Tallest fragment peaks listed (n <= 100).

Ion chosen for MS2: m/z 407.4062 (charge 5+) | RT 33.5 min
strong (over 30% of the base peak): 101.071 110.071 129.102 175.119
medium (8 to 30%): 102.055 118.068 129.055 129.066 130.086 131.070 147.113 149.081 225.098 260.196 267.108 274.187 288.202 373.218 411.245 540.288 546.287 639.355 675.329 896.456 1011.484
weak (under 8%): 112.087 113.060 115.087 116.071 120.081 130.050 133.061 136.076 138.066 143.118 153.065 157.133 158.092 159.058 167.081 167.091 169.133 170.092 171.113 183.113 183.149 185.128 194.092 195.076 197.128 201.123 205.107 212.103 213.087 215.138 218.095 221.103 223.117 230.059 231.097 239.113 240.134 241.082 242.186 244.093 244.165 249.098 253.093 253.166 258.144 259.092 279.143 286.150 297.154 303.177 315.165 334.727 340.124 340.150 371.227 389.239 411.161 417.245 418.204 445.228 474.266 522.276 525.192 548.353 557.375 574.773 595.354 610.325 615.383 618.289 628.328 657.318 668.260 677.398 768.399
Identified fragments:
175.12 y1 +R
274.19 y2 +V
411.25 y3 +H
540.29 y4 +E
639.36 y5 +V
768.40 y6 +E
896.46 y7 +Q
1011.48 y8 +D
574.77 y9(2+) +H
618.29 y10(2+) +S
129.07 b2 +GA
628.33 b6
158.09 y1-17
522.28 y4-18
101.07 a2
240.13 internal VAS-18
258.14 internal VAS
340.12 internal SHD
371.23 internal LKE
411.16 internal ASHD
102.06 immonium E
110.07 immonium H
112.09 immonium R-17
Candidate peptides:
- GALKEEVASHDQEVEHVR (0.99)
Mods: none | Formula: C85H137N27O31 | Calculated monoisotopic mass: 2031.9974 Da | Precursor mass error: -1.4 ppm | Share of listed intensity explained: 40% | Bonds covered: 12 of 17 | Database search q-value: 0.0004 | Species: Mus musculus | Neutral mass: 2031.995 Da

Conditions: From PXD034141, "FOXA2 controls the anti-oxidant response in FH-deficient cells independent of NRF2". Sample from Mus musculus. Experimental condition: strain: Fh1fl/fl cell line; material: cells; genotype: wild type (Fh1 floxed); time: 48 hours culture; extract: RIME immunoprecipitation, on-bead tryptic digest. Peptides were produced with trypsin as the protease. Recorded with HCD fragmentation (instrument: Q Exactive HF).